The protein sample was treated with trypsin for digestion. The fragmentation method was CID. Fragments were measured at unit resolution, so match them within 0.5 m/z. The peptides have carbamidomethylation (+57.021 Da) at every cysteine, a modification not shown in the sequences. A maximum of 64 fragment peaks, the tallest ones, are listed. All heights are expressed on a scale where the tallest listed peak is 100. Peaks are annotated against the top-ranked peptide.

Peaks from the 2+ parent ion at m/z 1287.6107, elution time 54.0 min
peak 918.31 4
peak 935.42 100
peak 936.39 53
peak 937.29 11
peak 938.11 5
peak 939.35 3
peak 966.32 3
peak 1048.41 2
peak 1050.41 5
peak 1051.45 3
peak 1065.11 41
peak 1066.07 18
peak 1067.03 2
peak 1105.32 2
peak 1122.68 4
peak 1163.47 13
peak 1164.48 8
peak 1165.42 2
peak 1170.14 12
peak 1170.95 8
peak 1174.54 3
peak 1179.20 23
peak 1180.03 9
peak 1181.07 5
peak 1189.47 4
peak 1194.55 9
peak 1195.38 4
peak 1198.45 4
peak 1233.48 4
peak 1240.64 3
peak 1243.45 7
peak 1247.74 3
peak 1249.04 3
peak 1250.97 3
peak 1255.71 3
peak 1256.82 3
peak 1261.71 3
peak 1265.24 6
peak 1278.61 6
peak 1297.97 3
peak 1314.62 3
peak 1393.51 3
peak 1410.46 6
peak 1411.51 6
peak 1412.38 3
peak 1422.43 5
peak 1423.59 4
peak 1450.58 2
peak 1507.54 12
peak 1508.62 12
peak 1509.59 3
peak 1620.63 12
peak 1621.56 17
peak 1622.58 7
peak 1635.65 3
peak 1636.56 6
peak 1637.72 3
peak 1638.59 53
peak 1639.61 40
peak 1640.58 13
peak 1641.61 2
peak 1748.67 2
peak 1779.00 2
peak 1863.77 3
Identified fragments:
935.42	y_8
1050.41	y_9 +D
1163.47	y_10 +L
1450.58	y_13 +GDD
1507.54	y_14 +G
1635.65	y_15 +K
1748.67	y_16 +L
1065.11	y_19^2 +HEN
1179.20	y_21^2 +LN[+0.9840]
1410.46	b_13
1638.59	b_15 +LD
918.31	y_8-17
1170.14	y_21-18^2
1048.41	b_9-18
1105.32	b_10-18
1620.63	b_15-18
1621.56	b_15-17
936.39	y_8 13C
1051.45	y_9 13C
1164.48	y_10 13C
1411.51	b_13 13C
1508.62	y_14 13C
1622.58	b_15-17 13C
1639.61	b_15 13C
Best candidate: TDLN[+0.9840]HENLKGGDDLDPNYVLSSR picked at isotope +1, probability 0.55 / TDLNHEN[+0.9840]LKGGDDLDPNYVLSSR picked at isotope +1, probability 0.35
Precursor neutral mass: 2573.207 Da (M+1 peak)